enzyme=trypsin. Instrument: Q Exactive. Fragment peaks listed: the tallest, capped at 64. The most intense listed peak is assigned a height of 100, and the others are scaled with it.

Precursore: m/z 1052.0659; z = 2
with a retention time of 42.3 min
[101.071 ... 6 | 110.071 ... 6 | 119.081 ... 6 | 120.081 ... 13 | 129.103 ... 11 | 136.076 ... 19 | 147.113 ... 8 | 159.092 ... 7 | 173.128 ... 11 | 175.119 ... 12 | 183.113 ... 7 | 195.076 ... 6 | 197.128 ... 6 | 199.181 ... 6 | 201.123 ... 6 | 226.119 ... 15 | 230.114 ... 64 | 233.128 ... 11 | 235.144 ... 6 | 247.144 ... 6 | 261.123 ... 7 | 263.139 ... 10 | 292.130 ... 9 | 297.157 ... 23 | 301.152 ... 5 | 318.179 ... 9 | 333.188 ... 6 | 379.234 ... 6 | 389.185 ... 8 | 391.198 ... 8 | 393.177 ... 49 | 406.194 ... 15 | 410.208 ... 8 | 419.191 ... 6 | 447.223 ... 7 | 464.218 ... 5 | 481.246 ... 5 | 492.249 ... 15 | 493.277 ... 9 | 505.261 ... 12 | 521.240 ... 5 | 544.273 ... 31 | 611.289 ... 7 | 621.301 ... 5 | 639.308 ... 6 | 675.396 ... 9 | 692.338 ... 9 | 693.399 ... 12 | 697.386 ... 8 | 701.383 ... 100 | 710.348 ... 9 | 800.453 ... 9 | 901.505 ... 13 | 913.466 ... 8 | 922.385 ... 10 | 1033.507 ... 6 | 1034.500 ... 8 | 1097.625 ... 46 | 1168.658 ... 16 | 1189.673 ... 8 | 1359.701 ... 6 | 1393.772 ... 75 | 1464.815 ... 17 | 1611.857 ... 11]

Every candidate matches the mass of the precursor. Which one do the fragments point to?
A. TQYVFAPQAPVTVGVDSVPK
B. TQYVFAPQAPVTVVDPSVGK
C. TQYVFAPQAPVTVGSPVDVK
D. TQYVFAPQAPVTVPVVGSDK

D (TQYVFAPQAPVTVPVVGSDK). Matched b and y ions per candidate: 15 for A, 15 for B, 15 for C and 17 for D.

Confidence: near certain
Explained peaks: 701.383 (y(7)), 1393.772 (y(14)), 230.114 (b(2)), 393.177 (b(3)), 1097.625 (y(11)), 297.157 (int. APQ), 136.076 (imm(Y)), 1464.815 (y(15)), 1168.658 (y(12)), 226.119 (int. PQ), 406.194 (y(4)), 492.249 (b(4)), 120.081 (imm(F)), 901.505 (y(9)), 505.261 (y(5)), 173.128 (int. VT-CO), 1611.857 (y(16)), 129.103 (y(1)-H2O), 263.139 (int. YV), 292.130 (int. QY), 692.338 (b(6)-H2O), 493.277 (int. PQAPV), 800.453 (y(8)), 710.348 (b(6)), 697.386 (y(14) 2+), 410.208 (int. YVF), 147.113 (y(1)), 391.198 (int. QYV), 183.113 (int. VT-H2O), 197.128 (int. PV), 235.144 (int. YV-CO), 101.071 (imm(Q)), 639.308 (b(5)), 201.123 (int. VT), 247.144 (int. VF), 621.301 (b(5)-H2O), 481.246 (int. YVFA)